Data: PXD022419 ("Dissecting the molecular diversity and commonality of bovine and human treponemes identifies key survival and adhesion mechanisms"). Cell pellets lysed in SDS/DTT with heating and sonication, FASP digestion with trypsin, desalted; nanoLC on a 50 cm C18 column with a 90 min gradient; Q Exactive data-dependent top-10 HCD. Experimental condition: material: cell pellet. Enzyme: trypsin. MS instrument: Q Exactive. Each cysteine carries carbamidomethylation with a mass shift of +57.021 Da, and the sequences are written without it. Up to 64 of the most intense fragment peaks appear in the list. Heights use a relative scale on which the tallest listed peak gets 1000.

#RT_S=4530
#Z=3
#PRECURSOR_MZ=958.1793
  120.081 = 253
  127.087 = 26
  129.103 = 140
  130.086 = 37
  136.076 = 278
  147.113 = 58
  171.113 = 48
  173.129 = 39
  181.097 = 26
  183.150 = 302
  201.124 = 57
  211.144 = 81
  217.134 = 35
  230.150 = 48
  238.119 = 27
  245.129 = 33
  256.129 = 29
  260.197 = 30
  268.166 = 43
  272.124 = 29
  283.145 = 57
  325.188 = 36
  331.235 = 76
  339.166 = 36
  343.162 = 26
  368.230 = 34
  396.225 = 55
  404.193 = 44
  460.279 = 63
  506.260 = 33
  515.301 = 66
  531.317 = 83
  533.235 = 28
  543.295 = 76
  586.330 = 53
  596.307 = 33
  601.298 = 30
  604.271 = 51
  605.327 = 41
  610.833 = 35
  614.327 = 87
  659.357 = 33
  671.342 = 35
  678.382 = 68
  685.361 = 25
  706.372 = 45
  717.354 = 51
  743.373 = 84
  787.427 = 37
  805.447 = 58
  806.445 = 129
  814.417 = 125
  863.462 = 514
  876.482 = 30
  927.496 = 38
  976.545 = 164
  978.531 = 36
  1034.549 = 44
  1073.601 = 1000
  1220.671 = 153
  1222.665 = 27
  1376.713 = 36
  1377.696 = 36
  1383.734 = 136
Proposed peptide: TKEFVTVATGPTSGIYFPIGGAFAEALK
Conf.: 0.99
Modifications: none
Elemental formula: C135H206N30O39
Calculated mass: 2871.5058 Da
Precursor error: +3.6 ppm
Backbone bonds with an ion: 20 of 27
From protein: TAXI family TRAP transporter solute receptor (HMPREF9195_02351, A0AA87TDX4)
Interpreted peaks:
y1+	147.113
y2+	260.197
y3+	331.235
y4+	460.279
y5+	531.317
y6+	678.382
y8+	806.445
y9+	863.462
y10+	976.545
y11+	1073.601
y12+	1220.671
y12++	610.833
y13+	1383.734
b2+	230.150
b4+	506.260
b5+	605.327
b6+	706.372
b7+	805.447
b8+	876.482
b10+	1034.549
b14+	1376.713
y1-H2O+	129.103
y1-NH3+	130.086
b7-H2O+	787.427
VA internal	171.113
VT-CO internal	173.129
PI-CO internal	183.150
VT internal	201.124
PI internal	211.144
FP-CO internal	217.134
TGP-H2O internal	238.119
FP internal	245.129
TGP internal	256.129
PIG internal	268.166
AEA internal	272.124
PIGG internal	325.188
GPTS internal	343.162
PIGGA internal	396.225
PIGGAF internal	543.295
immonium F	120.081
immonium Y	136.076